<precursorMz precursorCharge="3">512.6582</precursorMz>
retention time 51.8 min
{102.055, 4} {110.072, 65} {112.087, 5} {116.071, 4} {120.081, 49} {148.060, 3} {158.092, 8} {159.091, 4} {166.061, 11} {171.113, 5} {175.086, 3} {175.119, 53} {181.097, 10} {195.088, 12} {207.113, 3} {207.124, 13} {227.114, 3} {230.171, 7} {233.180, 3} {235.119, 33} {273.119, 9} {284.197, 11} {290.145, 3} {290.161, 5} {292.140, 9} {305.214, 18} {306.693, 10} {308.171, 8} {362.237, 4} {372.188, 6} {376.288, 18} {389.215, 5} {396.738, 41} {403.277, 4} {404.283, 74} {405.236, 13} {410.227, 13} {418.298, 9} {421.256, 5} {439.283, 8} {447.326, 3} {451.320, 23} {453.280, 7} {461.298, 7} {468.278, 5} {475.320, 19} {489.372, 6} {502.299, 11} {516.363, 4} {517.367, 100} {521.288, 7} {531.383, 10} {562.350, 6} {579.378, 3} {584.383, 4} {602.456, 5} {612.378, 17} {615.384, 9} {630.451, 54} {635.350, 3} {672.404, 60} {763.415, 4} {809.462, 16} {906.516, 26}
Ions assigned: 451.320 = y1 +K[+304.2071] | 579.378 = y2 +Q | 809.462 = y4 +ET | 405.236 = y4^2 | 906.516 = y5 +P | 404.283 = b1 +[+304.2071]-V | 517.367 = b2 +L | 630.451 = b3 +L | 562.350 = y2-NH3 | 376.288 = a1 | 489.372 = a2 | 602.456 = a3 | 102.055 = Imm-E | 305.214 = whole tag
Match: [+304.2071]-VLLPETQK[+304.2071]
Est. probability: 0.98
Elemental formula: C58[13C]14H124N12[15N]4O19
Theoretical neutral mass: 1534.9580 Da
Precursor mass error: -3.4 ppm
Bonds covered: 6 of 7
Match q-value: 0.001
Source protein: Uncharacterized protein C22orf31 (C22orf31, O95567)
Position in protein: 187-194
Taxon: Homo sapiens
Residues whose order the peaks leave open: E5-T6

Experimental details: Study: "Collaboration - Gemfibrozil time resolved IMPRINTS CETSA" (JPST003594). The analysed material came from Homo sapiens. Conditions of this sample: strain: PC3; fraction: 17. Cleavage enzyme: trypsin. Spectra from Q Exactive, fragmentation method HCD.